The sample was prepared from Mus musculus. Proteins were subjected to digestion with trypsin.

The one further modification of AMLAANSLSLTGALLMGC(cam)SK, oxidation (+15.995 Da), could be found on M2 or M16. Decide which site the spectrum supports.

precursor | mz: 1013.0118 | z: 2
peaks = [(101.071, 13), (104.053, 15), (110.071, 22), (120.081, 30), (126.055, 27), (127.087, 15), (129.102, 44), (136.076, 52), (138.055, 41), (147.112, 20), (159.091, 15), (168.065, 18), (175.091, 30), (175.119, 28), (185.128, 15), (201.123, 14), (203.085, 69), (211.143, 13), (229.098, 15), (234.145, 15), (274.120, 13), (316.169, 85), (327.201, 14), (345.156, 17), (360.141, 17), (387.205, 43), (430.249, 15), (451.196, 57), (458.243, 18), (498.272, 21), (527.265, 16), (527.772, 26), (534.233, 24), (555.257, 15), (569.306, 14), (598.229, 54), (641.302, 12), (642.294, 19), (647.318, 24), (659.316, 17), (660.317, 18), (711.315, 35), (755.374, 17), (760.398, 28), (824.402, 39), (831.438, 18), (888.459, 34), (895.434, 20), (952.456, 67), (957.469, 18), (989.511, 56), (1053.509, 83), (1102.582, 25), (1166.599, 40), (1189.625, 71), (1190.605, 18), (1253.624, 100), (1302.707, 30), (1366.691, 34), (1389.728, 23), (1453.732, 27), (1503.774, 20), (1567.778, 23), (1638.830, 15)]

So it is M16: AMLAANSLSLTGALLM(ox)GC(cam)SK. The modification must be on M16, not on M2, to fit b3 at 316.169, y10 at 1053.509 and y12 at 1253.624.

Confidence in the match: very high, 99%
Fragment matches:
- 104.053: imm M
- 129.102: y1-H2O
- 147.112: y1
- 175.091: a2
- 185.128: internal-LA
- 201.123: internal-SL
- 203.085: b2
- 234.145: y2
- 316.169: b3
- 387.205: b4
- 430.249: a5
- 451.196: y4
- 458.243: b5
- 534.233: y5-CH4SO
- 555.257: b6-NH3
- 598.229: y5
- 641.302: b7-H2O
- 642.294: b7-NH3
- 647.318: y6-CH4SO
- 659.316: b7
- 711.315: y6
- 755.374: b8-NH3
- 760.398: y7-CH4SO
- 824.402: y7
- 831.438: y8-CH4SO
- 888.459: y9-CH4SO
- 895.434: y8
- 952.456: y9
- 989.511: y10-CH4SO
- 1053.509: y10
- 1166.599: y11
- 1189.625: y12-CH4SO
- 1253.624: y12
- 1302.707: y13-CH4SO
- 1366.691: y13
- 1453.732: y14
- 1503.774: y15-CH4SO
- 1567.778: y15
- 1638.830: y16